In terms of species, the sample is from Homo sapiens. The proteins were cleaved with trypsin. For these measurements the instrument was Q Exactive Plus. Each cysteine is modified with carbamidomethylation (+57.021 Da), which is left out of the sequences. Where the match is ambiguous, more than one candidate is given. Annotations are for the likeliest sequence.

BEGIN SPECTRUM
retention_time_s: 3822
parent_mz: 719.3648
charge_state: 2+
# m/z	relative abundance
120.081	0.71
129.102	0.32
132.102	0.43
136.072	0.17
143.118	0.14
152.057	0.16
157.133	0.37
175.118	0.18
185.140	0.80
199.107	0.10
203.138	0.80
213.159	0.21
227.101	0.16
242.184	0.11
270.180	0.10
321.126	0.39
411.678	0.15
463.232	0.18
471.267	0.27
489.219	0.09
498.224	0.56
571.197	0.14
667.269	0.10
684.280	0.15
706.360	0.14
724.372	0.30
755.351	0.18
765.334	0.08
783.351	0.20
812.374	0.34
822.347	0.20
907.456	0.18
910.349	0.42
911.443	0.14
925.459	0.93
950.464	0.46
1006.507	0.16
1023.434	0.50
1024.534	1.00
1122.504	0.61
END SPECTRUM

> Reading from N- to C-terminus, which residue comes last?
Leucine or isoleucine [L/I].

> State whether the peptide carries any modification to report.
Yes. Modification entry: phosphorylation on T3.

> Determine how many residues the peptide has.
13 residues in total.

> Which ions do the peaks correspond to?
132.102 is y1; 203.138 is y2; 242.184 is b2; 667.269 is b5; 910.349 is b8; 1023.434 is b9; 1122.504 is b10; 755.351 is b7-H3PO4; 812.374 is b8-H3PO4; 925.459 is b9-H3PO4; 463.232 is b9-H3PO4++; 1024.534 is b10-H3PO4; 213.159 is int. IV; 270.180 is int. GIV

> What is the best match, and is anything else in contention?
IKT[+79.9663]EDGEGIVIAL
Assignment confidence: 0.99
Could also be: none

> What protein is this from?
Forkhead box protein K2 (FOXK2, Q01167), residues 632 to 644.

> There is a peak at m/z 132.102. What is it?
The ion at m/z 132.102 is y1, corresponding to the last residue (L), charge 1+.

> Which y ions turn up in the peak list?
y1 and y2.

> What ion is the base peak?
The identity of the m/z 1024.534 peak is b10-H3PO4: the first 10 residues (IKTEDGEGIV), charge 1+ after loss of phosphoric acid.